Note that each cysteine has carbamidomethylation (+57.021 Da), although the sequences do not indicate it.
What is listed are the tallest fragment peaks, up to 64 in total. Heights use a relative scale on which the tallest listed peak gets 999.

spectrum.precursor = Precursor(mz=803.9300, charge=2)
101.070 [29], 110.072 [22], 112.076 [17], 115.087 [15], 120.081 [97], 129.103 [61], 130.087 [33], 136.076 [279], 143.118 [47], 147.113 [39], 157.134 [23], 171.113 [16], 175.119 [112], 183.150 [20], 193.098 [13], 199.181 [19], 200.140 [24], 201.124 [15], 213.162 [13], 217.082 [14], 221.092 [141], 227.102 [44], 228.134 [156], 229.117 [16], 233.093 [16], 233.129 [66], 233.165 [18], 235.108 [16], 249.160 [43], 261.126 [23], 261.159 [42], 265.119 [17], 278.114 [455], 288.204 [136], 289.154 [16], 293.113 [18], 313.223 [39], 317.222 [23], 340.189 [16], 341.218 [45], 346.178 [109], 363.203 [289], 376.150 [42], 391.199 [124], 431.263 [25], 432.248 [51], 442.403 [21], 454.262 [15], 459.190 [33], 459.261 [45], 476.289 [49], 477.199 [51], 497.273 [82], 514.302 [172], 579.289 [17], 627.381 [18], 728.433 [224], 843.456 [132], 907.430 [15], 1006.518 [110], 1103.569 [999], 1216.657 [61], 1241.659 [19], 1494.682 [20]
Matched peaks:
m/z 136.08: immonium Y
m/z 143.12: internal GL-CO
m/z 171.11: internal GL
m/z 175.12: y1
m/z 193.10: a2
m/z 217.08: internal DT
m/z 221.09: b2
m/z 227.10: internal PE
m/z 228.13: internal GGL
m/z 233.13: internal PY-CO
m/z 261.13: internal PY
m/z 278.11: b3
m/z 288.20: y2
m/z 340.19: internal IPE
m/z 341.22: internal GGLL
m/z 363.20: a4
m/z 376.15: internal PYD
m/z 391.20: b4
m/z 477.20: internal PYDT
m/z 497.27: y4-NH3
m/z 514.30: y4
m/z 627.38: y5
m/z 728.43: y6
m/z 843.46: y7
m/z 1006.52: y8
m/z 1103.57: y9
m/z 1216.66: y10
Putative peptide: YGGLLPYDTIPELR (firm)
Modifications: none; Theoretical neutral mass: 1605.8403 Da; Precursor error: +3.2 ppm; Intensity explained: 78%; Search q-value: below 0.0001; Measured neutral mass: 1605.845 Da; Residues the ladder does not order: Y1-G2, P11-E12

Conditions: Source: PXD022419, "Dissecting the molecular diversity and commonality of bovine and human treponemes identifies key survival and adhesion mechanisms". The sample: material: cell pellet. Digestion protease: trypsin. Measured on Q Exactive.